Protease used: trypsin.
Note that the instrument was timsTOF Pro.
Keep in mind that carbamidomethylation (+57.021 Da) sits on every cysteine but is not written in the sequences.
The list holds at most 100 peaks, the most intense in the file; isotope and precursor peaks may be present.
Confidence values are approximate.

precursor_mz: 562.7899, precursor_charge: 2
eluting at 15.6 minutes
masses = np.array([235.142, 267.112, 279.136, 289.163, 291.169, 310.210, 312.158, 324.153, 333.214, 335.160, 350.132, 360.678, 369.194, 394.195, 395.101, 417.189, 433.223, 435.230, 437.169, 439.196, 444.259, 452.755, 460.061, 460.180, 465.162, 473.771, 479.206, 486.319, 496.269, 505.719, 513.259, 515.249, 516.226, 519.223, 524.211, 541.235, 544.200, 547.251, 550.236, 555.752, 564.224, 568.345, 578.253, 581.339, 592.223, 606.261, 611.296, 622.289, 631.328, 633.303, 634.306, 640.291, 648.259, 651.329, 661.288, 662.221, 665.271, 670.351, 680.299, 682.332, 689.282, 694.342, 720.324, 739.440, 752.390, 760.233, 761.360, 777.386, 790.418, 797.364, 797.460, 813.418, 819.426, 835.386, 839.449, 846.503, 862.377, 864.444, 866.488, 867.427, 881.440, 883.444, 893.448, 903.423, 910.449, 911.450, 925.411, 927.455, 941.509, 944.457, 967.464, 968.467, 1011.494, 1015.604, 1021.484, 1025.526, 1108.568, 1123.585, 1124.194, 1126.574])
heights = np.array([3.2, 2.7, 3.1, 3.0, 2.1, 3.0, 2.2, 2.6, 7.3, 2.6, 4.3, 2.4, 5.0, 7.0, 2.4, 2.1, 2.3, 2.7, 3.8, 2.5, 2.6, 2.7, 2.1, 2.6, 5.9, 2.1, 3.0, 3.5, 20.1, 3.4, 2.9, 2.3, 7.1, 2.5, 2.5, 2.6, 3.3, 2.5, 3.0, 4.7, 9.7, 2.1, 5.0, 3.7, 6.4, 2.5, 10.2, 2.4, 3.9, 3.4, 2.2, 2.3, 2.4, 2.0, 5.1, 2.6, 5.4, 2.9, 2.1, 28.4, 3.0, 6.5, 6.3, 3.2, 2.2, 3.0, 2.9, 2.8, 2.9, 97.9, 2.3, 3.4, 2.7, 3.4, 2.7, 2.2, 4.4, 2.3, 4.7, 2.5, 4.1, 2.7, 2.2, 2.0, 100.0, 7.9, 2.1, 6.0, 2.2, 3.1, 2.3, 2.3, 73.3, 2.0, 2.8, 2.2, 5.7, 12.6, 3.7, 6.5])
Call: ITIDADYVSK, probability 99%
Calculated mass: 1123.5761 Da
Bonds covered: 7 of 9
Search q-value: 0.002
Specificity: one end was not made by the enzyme
Order not shown by the fragments: V8-K10
Assigned peaks: 310.210 is b3-H2O, 333.214 is y3, 350.132 is internal ADY, 465.162 is internal DADY, 496.269 is y4, 611.296 is y5, 682.332 is y6, 797.364 is y7, 910.449 is y8, 911.450 is y8 iso1, 1011.494 is y9